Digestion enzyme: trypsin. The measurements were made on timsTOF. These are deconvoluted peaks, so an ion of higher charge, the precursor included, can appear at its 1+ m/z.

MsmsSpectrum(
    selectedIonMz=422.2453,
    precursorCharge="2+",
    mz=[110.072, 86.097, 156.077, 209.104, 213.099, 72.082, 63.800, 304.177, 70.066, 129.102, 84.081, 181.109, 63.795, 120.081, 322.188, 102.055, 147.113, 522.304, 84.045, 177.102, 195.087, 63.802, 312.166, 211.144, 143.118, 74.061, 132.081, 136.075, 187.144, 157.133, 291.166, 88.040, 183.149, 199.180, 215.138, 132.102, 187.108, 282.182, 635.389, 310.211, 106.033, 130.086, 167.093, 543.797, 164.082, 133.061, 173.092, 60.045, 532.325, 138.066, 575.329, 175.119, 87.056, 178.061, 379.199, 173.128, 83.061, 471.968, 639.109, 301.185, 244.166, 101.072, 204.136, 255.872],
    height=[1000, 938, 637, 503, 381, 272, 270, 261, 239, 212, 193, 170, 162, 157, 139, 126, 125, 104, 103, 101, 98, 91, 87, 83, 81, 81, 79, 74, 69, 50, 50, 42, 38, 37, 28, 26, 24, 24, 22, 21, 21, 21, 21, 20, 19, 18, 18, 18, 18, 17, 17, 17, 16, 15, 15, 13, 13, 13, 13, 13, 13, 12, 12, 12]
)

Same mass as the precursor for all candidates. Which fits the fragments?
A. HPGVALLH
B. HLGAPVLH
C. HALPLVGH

The peptide is HALPLVGH (C). b and y ions matched to peaks: 2 for A, 2 for B and 8 for C.

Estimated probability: 0.95
Explained peaks: imm H at 110.072; imm L/I at 86.097; y1 at 156.077; b2 at 209.104; y2 at 213.099; imm V at 72.082; b3-H2O at 304.177; imm P at 70.066; a2 at 181.109; b3 at 322.188; y5 at 522.304; y2-H2O at 195.087; y3 at 312.166; int LP at 211.144; int LP-CO at 183.149; int ALP at 282.182; y6 at 635.389; int PLV at 310.211; b5 at 532.325; y1-H2O at 138.066